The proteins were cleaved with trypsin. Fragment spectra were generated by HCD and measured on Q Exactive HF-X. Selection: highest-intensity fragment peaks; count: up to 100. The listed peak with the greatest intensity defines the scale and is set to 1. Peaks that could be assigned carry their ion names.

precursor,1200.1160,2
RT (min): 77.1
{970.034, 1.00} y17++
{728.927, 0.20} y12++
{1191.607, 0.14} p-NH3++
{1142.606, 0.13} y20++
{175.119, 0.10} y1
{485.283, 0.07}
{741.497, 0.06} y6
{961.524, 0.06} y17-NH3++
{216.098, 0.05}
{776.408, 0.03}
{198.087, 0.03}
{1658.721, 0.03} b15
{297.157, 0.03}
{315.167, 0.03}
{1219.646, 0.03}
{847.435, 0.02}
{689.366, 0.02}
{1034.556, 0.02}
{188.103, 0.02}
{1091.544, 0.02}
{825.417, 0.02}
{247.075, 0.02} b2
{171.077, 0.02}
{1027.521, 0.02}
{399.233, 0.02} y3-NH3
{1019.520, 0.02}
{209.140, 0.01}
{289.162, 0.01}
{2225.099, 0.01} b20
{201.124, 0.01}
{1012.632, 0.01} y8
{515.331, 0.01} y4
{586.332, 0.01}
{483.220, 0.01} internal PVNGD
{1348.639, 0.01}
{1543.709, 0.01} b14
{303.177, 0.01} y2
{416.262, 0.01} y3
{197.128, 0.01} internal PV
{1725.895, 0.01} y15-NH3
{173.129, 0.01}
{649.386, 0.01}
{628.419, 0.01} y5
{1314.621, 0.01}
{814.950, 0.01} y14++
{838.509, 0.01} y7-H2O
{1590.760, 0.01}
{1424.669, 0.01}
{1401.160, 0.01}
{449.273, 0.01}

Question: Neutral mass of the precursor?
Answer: 2398.217 Da, the result of (m/z minus 1.00728) times 2.

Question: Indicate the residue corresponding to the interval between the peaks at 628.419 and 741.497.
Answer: The match is leucine or isoleucine (L/I): gap 113.078, residue mass 113.084.

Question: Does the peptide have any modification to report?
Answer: No, none.

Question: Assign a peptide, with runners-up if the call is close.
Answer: DMVDPVNGDTLTERDIIVLQR
Probability correct: 0.99

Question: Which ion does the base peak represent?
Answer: The peak at m/z 970.034 comes from y17++, that is, the last 17 residues (PVNGDTLTERDIIVLQR), charge 2+.